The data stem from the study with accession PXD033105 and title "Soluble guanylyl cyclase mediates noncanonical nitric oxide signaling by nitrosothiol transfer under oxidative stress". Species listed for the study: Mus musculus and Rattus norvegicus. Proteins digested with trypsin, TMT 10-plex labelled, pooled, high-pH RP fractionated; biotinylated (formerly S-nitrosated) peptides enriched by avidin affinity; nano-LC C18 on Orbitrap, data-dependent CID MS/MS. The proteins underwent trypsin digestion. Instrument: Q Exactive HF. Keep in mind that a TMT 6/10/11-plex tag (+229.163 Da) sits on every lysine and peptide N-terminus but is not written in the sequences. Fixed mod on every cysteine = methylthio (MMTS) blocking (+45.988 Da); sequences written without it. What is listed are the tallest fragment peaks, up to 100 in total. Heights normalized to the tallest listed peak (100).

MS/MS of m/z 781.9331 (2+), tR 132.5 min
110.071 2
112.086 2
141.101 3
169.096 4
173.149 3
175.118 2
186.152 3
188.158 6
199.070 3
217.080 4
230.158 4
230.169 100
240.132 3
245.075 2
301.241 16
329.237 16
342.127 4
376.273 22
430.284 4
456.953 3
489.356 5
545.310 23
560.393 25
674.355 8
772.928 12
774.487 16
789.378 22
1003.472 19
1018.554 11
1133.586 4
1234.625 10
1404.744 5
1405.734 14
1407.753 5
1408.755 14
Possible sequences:
* VTDEDVDALK	99%
Theoretical neutral mass: 1561.8605 Da | Precursor error: -5.7 ppm | Explained intensity: 80% | Species: Rattus norvegicus | Order not fixed by the main ion series: V6-D7
Peak labels:
199.070	int TD-H2O
217.080	int TD
230.169	intact tag
245.075	int DE
301.241	a1+
329.237	b1+
376.273	y1+
430.284	b2+
489.356	y2+
545.310	b3+
560.393	y3+
674.355	b4+
772.928	precursor-H2O++
774.487	y5+
789.378	b5+
1003.472	b7+
1018.554	y7+
1133.586	y8+
1234.625	y9+